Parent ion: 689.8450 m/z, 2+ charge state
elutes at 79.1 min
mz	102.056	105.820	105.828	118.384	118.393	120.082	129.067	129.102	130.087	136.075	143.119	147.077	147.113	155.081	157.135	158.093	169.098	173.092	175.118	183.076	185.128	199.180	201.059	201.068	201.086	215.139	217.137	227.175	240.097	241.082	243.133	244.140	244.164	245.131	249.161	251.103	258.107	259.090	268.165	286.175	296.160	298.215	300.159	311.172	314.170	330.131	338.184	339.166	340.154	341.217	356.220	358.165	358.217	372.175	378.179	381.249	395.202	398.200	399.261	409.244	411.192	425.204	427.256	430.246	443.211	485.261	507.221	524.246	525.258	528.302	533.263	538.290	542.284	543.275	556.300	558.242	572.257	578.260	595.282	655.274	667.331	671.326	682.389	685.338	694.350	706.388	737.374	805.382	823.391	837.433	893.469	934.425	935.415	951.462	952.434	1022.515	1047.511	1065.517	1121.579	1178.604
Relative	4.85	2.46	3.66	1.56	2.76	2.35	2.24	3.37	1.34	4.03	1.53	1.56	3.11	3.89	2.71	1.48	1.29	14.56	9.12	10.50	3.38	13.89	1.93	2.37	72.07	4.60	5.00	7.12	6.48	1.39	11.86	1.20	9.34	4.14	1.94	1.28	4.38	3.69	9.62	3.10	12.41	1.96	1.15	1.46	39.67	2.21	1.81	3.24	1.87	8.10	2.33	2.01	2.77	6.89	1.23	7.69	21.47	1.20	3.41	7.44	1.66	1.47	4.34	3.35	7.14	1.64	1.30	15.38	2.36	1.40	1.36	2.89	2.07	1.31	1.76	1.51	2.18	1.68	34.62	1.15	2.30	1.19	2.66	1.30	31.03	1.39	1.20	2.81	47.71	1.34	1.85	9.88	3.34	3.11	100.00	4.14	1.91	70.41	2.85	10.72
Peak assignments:
175.118: y1
338.184: y2
395.202: y3
524.246: y4
595.282: y5
694.350: y6
823.391: y7
952.434: y8
1065.517: y9
533.263: y9++
1178.604: y10
201.086: b2
314.170: b3
427.256: b4
556.300: b5
685.338: b6
158.093: y1-NH3
378.179: y3-NH3
507.221: y4-NH3
578.260: y5-NH3
339.166: y6-NH3++
805.382: y7-H2O
934.425: y8-H2O
935.415: y8-NH3
1047.511: y9-H2O
183.076: b2-H2O
296.160: b3-H2O
409.244: b4-H2O
538.290: b5-H2O
667.331: b6-H2O
837.433: b8-H2O
102.056: a1
173.092: a2
286.175: a3
399.261: a4
528.302: a5
157.135: internal AI-CO
185.128: internal AI
199.180: internal II-CO
215.139: internal IE-CO
227.175: internal II
240.097: internal AEG-H2O
241.082: internal EE-H2O
243.133: internal IE
258.107: internal AEG
259.090: internal EE
372.175: internal IEE
485.261: internal IIEE
136.075: imm. Y
Sequence: EAIIEEVAEGYR
ID confidence: secure
Mods: none
Chemical formula: C60H95N15O22
Error: -1.6 ppm
Share of listed intensity explained: 81%
Bond coverage: 10 of 11
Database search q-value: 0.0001
From protein: Malic enzyme (AXG93_473s1040, A0A176W3M0)
Residues: 576-587
Taxon: Marchantia polymorpha
Observed mass: 1377.675 Da
Residues whose order the peaks leave open: E1-A2

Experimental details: The sample was prepared from Marchantia polymorpha. Sample conditions: run type: fraction series; material: thallus with rhizoids; pooled conditions: Tak-1, Tak-2, Mpfer-1, Mpmri-1; extract: strong cation exchange fractionation; fraction: SCX fraction 5. The proteins underwent trypsin digestion. Tandem mass spectra were obtained on Q Exactive Plus by means of HCD fragmentation.